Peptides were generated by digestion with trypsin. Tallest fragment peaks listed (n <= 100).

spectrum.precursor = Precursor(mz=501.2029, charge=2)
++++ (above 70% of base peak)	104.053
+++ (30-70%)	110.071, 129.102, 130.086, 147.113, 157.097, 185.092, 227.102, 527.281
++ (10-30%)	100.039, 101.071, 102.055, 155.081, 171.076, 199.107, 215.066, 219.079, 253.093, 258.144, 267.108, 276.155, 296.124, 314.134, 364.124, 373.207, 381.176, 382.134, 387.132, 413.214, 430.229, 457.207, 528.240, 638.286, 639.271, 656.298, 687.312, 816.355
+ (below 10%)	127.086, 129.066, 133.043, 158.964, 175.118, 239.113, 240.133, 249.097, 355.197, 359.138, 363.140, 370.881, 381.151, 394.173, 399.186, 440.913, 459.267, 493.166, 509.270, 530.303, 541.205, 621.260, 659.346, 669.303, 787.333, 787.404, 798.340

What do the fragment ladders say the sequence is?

The precursor, m/z 501.2029 with charge state 2+, has neutral mass 1000.391 Da.

Stepping through the y ions from the C-terminus, beginning from water plus a proton (19.018):
y1 147.113: +128.095 = K
y2 276.155: +129.042 = E
y3 413.214: +137.059 = H
y4 528.240: +115.026 = D
y5 656.298: +128.058 = Q
y6 787.333: +131.035 = M
Interval from the last y ion to the full peptide (MH+): 214.07 = an open gap

b ions read from the N-terminal end; the starting point is a proton (1.007):
b1 100.039: +99.032 = G with the terminal +42.01
b2 215.066: +115.027 = D

Peptide matched to the spectrum: (+42.01)-GDMQDHEK, computed mass 1000.392 Da.

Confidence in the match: 99%
Explained peaks:
  100.039 b1
  101.071 immonium Q
  102.055 immonium E
  104.053 immonium M
  110.071 immonium H
  129.102 y1-H2O
  130.086 y1-NH3
  147.113 y1
  215.066 b2
  258.144 y2-H2O
  276.155 y2
  364.124 internal-DHE-H2O
  381.151 internal-QDH
  382.134 internal-DHE
  394.173 y6++
  413.214 y3
  528.240 y4
  638.286 y5-H2O
  639.271 y5-NH3
  656.298 y5
  787.333 y6